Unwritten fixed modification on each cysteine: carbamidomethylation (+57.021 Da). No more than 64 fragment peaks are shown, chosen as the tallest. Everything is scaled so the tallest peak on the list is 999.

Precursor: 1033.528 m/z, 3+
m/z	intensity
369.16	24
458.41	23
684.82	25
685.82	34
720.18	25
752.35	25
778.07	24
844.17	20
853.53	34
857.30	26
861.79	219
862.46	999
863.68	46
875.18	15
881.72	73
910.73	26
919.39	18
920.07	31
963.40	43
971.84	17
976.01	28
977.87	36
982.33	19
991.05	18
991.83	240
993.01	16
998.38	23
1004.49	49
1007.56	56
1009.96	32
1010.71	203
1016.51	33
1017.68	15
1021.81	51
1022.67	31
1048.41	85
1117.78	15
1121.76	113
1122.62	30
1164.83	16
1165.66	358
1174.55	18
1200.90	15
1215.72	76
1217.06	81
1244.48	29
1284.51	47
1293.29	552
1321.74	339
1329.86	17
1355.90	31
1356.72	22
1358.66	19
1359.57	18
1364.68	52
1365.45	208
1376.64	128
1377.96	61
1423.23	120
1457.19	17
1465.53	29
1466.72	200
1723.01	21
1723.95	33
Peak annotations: {"y6++": 369.16, "b5+": 458.41, "y12++": 684.82, "b9-H2O+": 752.35, "y13++": 778.07, "b10+": 857.30, "y15++": 861.79, "y18++": 991.83, "b11+": 1004.49, "y29+++": 1009.96, "y19++": 1048.41, "y20++": 1121.76, "b13+": 1174.55, "y22++": 1215.72, "y26-H2O++": 1355.90, "y26++": 1364.68, "b15+": 1376.64, "y15+": 1723.01}
Top hit: APSDSGPGTSFLGSDPAWASNLFVPLPVRR, very strong, 99%
Elemental formula: C140H212N38O42; Monoisotopic mass: 3097.5621 Da; Explained intensity: 23%; Cleavages seen: 12 of 29; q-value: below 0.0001; Protein's organism: Mus musculus; Neutral mass: 3097.562 Da

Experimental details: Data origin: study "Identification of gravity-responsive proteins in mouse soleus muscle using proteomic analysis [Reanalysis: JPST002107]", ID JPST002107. The sample was obtained from Mus musculus. Experimental condition: strain: C57BL/6J; material: soleus muscle; treatment: hypergravity. Cleavage enzyme: trypsin. The peptides were measured on LTQ Orbitrap Elite. Fragments were measured at unit resolution, so match them within 0.5 m/z.